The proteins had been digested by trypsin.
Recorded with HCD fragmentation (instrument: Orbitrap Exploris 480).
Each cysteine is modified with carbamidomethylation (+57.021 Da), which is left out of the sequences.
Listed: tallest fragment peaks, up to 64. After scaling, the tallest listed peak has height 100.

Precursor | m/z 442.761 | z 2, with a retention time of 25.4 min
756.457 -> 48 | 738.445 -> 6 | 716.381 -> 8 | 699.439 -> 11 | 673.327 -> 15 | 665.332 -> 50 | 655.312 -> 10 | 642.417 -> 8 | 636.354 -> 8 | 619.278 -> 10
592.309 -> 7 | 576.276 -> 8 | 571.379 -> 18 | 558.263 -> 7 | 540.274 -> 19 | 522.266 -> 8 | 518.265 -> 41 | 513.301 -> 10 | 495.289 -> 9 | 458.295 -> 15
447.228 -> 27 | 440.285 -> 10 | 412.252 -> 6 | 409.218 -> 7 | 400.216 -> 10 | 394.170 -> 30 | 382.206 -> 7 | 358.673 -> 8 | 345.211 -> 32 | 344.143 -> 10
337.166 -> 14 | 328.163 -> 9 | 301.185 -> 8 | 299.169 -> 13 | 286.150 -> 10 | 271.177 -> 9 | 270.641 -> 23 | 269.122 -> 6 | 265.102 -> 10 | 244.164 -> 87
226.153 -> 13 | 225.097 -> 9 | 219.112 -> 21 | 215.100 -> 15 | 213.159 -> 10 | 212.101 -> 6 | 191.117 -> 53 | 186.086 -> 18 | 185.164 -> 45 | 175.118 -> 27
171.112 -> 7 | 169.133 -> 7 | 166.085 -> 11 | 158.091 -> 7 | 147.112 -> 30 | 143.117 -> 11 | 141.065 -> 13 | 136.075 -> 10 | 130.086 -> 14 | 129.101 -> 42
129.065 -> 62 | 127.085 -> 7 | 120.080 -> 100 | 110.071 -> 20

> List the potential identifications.
- GAGGALLTPK - confident

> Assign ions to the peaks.
y2 at 244.164, b2 at 129.065, y8 at 756.457, y1-H2O at 129.101, y3 at 345.211, y1 at 147.112, b3 at 186.086, y5 at 571.379, y4 at 458.295, y1-NH3 at 130.086, y2-H2O at 226.153, GGAL internal at 299.169, y7 at 699.439, y4-H2O at 440.285, b4-H2O at 225.097, y6 at 642.417, b6-H2O at 409.218, a3 at 158.091, y8-H2O at 738.445

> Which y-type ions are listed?
y1, y2, y3, y4, y5, y6, y7 and y8.

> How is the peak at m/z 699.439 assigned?
You are looking at y7 at m/z 699.439, which corresponds to the last 7 residues (GALLTPK), charge 1+.

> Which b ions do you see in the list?
b2 and b3.

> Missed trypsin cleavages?
No missed sites.